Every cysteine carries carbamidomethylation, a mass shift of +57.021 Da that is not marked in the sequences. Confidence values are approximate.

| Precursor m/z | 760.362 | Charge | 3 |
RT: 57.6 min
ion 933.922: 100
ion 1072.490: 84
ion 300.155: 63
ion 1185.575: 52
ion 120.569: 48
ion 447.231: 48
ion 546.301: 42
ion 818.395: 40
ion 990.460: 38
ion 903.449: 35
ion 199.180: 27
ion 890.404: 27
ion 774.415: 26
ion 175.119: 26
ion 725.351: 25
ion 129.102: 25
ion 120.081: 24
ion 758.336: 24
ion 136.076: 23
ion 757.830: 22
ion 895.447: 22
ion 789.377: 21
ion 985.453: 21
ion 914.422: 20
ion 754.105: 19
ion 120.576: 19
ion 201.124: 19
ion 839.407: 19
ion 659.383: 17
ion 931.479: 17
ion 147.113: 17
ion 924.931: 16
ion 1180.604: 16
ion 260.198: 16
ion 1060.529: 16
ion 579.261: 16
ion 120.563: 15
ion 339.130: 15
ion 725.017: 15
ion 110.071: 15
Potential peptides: unidentified
Measured neutral mass: 2278.064 Da

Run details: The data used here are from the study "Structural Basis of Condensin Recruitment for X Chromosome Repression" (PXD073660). Sample: Caenorhabditis elegans. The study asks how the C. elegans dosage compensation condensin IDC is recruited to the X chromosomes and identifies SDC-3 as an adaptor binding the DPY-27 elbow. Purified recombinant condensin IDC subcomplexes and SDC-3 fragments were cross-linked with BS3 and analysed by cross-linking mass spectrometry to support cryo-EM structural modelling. Conditions of this sample: treatment: BS3 cross-linking; dose: 0.5 mM BS3; extract: in-gel trypsin digest of cross-linked bands. The digest was prepared with trypsin. MS used: Orbitrap Ascend.